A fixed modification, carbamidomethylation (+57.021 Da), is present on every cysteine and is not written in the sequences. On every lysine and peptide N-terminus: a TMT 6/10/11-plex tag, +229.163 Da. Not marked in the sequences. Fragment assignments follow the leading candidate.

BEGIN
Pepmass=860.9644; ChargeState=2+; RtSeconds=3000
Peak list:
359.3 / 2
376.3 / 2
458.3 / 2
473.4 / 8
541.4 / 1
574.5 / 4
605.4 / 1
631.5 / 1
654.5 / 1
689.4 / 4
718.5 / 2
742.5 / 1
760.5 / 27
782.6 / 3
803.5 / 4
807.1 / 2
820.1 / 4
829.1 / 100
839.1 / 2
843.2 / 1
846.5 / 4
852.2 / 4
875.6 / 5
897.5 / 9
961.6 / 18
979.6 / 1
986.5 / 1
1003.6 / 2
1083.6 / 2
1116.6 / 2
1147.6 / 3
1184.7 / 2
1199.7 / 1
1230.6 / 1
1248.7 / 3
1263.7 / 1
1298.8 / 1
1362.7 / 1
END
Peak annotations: 376.3 y1, 473.4 y2, 574.5 y3, 718.5 b4, 760.5 y5, 846.5 b5, 852.2 parent-H2O^2, 875.6 y6, 961.6 b6, 1147.6 b8, 1230.6 b9-H2O, 1248.7 b9
Proposed peptides:
* EVM[+15.9949]LQN[+0.9840]GETPK: 0.99
Modified residues: oxidation on M3 and deamidation on N6; Share of listed intensity explained: 34%; Bonds covered: 6 of 10; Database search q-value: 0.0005; Order not fixed by the main ion series: E1-L4, G7-E8

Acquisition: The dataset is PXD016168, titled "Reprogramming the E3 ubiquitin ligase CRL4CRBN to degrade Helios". Organism of origin: Homo sapiens. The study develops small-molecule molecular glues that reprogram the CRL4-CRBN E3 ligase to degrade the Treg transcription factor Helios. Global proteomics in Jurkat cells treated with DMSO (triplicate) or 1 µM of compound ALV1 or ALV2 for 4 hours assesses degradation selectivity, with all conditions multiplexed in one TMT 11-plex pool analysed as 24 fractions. Recorded for this sample: run type: fraction series; strain: Jurkat; material: cells; health: T-cell acute lymphoblastic leukemia cell line; time: 4 hours; tmt channels: vehicle (DMSO) x3, ALV1 1 µM, ALV2 1 µM; fraction: 24. Protein cleavage by trypsin. Peptides were fragmented with CID and the spectra were recorded on Orbitrap Fusion Lumos. Expect fragment mass errors of up to 0.5 m/z.